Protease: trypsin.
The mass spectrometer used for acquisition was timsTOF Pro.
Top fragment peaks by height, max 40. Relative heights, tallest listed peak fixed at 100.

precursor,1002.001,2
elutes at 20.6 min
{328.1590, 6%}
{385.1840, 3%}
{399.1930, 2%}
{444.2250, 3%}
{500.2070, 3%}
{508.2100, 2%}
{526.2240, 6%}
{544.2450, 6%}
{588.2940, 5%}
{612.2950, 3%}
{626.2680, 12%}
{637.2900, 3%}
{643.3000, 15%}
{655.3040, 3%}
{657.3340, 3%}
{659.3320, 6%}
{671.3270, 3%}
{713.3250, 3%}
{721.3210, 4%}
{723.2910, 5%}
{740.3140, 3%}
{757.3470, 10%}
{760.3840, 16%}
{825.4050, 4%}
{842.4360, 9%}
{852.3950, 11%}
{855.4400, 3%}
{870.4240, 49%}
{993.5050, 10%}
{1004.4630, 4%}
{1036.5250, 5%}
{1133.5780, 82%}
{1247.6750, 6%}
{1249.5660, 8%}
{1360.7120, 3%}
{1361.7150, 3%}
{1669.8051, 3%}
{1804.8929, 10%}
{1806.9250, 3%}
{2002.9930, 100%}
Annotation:
328.1590	b3
526.2240	b5-H2O
588.2940	y6
626.2680	b6-NH3
643.3000	b6
659.3320	y7
740.3140	b7-NH3
757.3470	b7
760.3840	y8
842.4360	a8
855.4400	y9-H2O
870.4240	b8
1036.5250	y10
1133.5780	y11
1360.7120	y13
1361.7150	y13 iso1
2002.9930	precursor
Match: AQQTDVNLPYITADATGPK 99%
Explained intensity: 76%
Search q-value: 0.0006
Termini: one end was not made by the enzyme
Stretches of unproven order: A1-Q3, T4-V6, Y10-I11, D14-K19